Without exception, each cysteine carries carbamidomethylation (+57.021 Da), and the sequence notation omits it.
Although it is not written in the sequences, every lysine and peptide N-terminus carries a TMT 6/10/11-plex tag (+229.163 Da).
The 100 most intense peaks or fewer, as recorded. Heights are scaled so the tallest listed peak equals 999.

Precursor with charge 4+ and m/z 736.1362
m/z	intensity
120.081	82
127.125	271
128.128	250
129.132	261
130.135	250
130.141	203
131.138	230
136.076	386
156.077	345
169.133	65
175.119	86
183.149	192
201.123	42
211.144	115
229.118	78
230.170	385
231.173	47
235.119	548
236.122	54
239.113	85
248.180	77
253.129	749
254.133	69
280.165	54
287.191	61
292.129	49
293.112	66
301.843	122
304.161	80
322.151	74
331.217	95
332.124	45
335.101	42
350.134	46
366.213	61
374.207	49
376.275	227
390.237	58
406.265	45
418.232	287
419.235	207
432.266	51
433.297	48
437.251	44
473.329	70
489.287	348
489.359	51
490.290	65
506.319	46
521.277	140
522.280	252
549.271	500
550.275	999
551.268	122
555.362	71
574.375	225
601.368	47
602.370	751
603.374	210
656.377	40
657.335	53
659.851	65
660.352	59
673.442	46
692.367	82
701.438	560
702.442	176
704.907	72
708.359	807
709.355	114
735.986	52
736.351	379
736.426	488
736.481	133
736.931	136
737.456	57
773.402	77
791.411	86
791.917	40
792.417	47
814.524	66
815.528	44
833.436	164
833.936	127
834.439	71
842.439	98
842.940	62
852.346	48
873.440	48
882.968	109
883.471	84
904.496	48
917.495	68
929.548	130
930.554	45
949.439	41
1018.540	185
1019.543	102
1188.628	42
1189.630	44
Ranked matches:
- TTGIVLDSGDGVTHTVPIYEGYALPH | confident
Modified residues: only the fixed ones | Theoretical neutral mass: 2940.5072 Da | Bonds covered: 15 of 25 | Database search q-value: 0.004 | Source protein: Actin (Q6U1K1) | Peptide ends: one end was not made by the enzyme | Stretches of unproven order: S8-D10, G11-T15, V16-I18, Y19-E20, G21-Y22
Peaks accounted for:
ion	m/z
tag reporter	127.125
tag reporter	128.128
tag reporter	129.132
tag reporter	130.135
tag reporter	130.141
tag reporter	131.138
immonium Y	136.076
y1	156.077
tag ion	230.170
tag ion isotope	231.173
y2-H2O	235.119
y2-H2O isotope	236.122
y2	253.129
y2 isotope	254.133
GYA internal	292.129
b1	331.217
YEG-H2O internal	332.124
YEG internal	350.134
y3	366.213
PIY internal	374.207
b2	432.266
y4	437.251
b3	489.287
b3 isotope	490.290
a4	574.375
b4	602.370
b4 isotope	603.374
y6	657.335
a5	673.442
b5	701.438
b5 isotope	702.442
b6	814.524
b6 isotope	815.528
b15-H2O 2+	833.436
b15-H2O 2+ isotope	833.936
b15-H2O 2+ 2nd isotope	834.439
b15 2+	842.439
b15 2+ isotope	842.940
b16-H2O 2+	882.968
b16-H2O 2+ isotope	883.471
b7	929.548
b7 isotope	930.554
y8	949.439
b10	1188.628
b10 isotope	1189.630

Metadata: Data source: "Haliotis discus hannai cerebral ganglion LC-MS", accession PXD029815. Organism: Haliotis discus hannai. The study asks why abalone movement behaviour differs between day and night. Cerebral ganglia of Haliotis discus hannai were collected at midnight (group D) and noon (group L) and compared by TMT quantitative proteomics; the labelled peptide mix was fractionated into 10 fractions, each run once. The sample: run type: fraction series; material: cerebral ganglion; time of day: 00:00 (group D) and 12:00 (group L) mixed in TMT set. Enzyme used for proteolysis: trypsin. The instrument in this experiment was LTQ FT; ions were fragmented by HCD.